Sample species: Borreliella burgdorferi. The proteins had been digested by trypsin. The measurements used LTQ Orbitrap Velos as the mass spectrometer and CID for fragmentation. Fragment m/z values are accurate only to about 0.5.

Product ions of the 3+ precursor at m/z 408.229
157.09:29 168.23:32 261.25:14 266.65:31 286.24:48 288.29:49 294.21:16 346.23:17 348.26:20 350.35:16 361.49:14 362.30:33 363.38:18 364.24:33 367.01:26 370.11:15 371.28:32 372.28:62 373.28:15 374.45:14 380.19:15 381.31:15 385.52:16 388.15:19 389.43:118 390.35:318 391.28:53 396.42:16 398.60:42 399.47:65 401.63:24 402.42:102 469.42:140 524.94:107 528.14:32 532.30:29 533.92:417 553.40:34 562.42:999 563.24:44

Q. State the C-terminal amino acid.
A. Residue: lysine (K).

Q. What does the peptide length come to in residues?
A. Its length is 11 residues.

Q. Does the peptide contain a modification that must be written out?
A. None to report.

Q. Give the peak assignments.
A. 532.30 y5; 469.42 y8^2; 533.92 y9^2; 157.09 b2; 286.24 b3; 399.47 b4; 524.94 y9-18^2; 562.42 b5 or y10^2; 402.42 precursor-18^3

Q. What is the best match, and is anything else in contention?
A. VGEIYEGTVKK (fairly high)

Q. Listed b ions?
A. b2, b3 and b4.